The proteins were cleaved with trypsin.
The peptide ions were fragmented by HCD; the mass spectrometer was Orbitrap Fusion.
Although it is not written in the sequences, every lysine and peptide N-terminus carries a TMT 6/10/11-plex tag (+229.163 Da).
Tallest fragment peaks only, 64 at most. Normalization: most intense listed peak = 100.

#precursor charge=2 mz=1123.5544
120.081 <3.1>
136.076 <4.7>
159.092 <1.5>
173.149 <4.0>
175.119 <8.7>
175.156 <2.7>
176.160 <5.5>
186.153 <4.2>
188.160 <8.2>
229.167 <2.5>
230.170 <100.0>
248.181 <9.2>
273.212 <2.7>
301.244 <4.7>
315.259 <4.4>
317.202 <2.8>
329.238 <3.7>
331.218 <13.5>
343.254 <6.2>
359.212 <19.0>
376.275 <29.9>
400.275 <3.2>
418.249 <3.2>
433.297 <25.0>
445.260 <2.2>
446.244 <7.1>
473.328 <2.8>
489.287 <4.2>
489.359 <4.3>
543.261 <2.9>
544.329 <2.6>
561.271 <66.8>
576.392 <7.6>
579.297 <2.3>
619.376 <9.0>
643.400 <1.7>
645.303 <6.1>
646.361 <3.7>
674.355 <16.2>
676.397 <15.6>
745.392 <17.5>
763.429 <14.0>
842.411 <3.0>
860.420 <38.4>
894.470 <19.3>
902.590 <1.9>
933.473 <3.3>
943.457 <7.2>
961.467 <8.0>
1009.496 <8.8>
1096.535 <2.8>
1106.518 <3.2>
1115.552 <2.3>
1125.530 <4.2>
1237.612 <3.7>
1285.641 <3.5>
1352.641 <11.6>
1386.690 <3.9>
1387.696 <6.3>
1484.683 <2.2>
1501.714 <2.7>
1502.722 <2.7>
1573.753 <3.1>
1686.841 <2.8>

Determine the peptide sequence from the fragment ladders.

Precursor neutral mass is 2245.094 Da (m/z 1123.5544, charge state 2+).

y ions, from the C-terminus, starting at water plus a proton (19.018):
y1 376.275: +357.257 = K(+229.16)
y2 433.297: +57.022 = G
y3 619.376: +186.079 = W
y4 676.397: +57.021 = G
y5 763.429: +87.032 = S
y6 894.470: +131.041 = M
y7 1009.496: +115.026 = D
y9 1285.641: +276.145 = possibly L/I + Y
y10 1386.690: +101.049 = T
y11 1501.714: +115.024 = D
Between the last y ion and the whole peptide (MH+): 744.39 = a gap, not read here

b-ion ladder, read starting at the N-terminus, from a single proton (1.007):
b1 359.212: +358.205 = E with the terminal +229.16
b2 446.244: +87.032 = S
b3 561.271: +115.027 = D
b4 674.355: +113.084 = L/I
b5 745.392: +71.037 = A
b6 860.420: +115.028 = D
b7 961.467: +101.047 = T
b9 1237.612: +276.145 = possibly L/I + Y
b10 1352.641: +115.029 = D

That gives ESDLADT(276.145 Da)DMSGWGK; these steps do not settle the rest. Each L may be isoleucine.

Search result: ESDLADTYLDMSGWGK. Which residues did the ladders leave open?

YL weighs 276.147, for the gap of 276.145.
Total: 2245.098 Da calculated, 2245.094 Da from the precursor.

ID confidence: almost certain, 99%
Fragment matches:
230.170,tag ion
561.271,b3
860.420,b6
376.275,y1
433.297,y2
894.470,y6
359.212,b1
745.392,b5
674.355,b4
676.397,y4
763.429,y5
331.218,a1
1352.641,b10
619.376,y3
1009.496,y7
961.467,b7
943.457,b7-H2O
446.244,b2
1387.696,y10 13C
136.076,immonium Y
1386.690,y10
646.361,a4
1237.612,b9
1285.641,y9
933.473,a7
418.249,a2
1106.518,b8-H2O
842.411,b6-H2O
543.261,b3-H2O
1502.722,y11 13C
1501.714,y11
1484.683,y11-NH3
159.092,immonium W